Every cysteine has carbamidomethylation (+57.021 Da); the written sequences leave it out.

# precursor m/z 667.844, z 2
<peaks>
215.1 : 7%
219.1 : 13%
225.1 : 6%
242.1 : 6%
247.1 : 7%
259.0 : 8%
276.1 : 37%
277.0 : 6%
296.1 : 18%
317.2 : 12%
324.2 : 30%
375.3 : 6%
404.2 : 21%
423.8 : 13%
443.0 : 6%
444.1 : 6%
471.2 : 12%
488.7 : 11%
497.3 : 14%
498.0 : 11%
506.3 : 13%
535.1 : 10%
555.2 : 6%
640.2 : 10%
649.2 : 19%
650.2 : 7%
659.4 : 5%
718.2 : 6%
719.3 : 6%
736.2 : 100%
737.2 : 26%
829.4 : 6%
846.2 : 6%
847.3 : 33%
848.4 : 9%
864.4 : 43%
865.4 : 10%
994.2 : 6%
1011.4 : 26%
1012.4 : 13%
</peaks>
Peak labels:
y_3 +GLK	317.2
y_4 +S	404.2
y_5 +M	535.1
y_6 +N	649.2
y_7 +S	736.2
y_8 +Q	864.4
y_9 +F	1011.4
y_9^2+	506.3
b_2 +[Gln->pyro-Glu]-QL	225.1
b_3 +V	324.2
b_4 +F	471.2
y_2-H2O	242.1
y_7-H2O	718.2
y_7-NH3	719.3
y_8-H2O	846.2
y_8-NH3	847.3
y_8-H2O^2+	423.8
y_9-NH3	994.2
y_9-H2O^2+	497.3
a_3	296.1
a_4	443.0
y_6 iso1	650.2
y_7 iso1	737.2
y_8-NH3 iso1	848.4
y_8 iso1	865.4
y_9 iso1	1012.4
Rank 1: [Gln->pyro-Glu]-QLVFQSNMSGLK - 0.99
PTMs: cyclisation to pyroglutamate on the N-terminus | Elemental formula: C59H95N15O18S | Theoretical neutral mass: 1333.6700 Da | Intensity explained: 77% | Cleavages seen: 8 of 11 | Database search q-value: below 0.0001 | From protein: 2-isopropylmalate synthase (leuA, P94565) | Position in protein: 500-511 | Species: Bacillus subtilis | Precursor neutral mass: 1333.673 Da | Residues the ladder does not order: Q1-L2, G10-K12

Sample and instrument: This one is from Bacillus subtilis subsp. subtilis NCIB 3610 = ATCC 6051 = DSM 10. The sample: strain: NCIB 3610; material: pellicle biofilm cells; time: 28 h. Proteolytic enzyme: trypsin. Spectra were acquired by HCD fragmentation. MS2 resolution: low (0.5 m/z tolerance).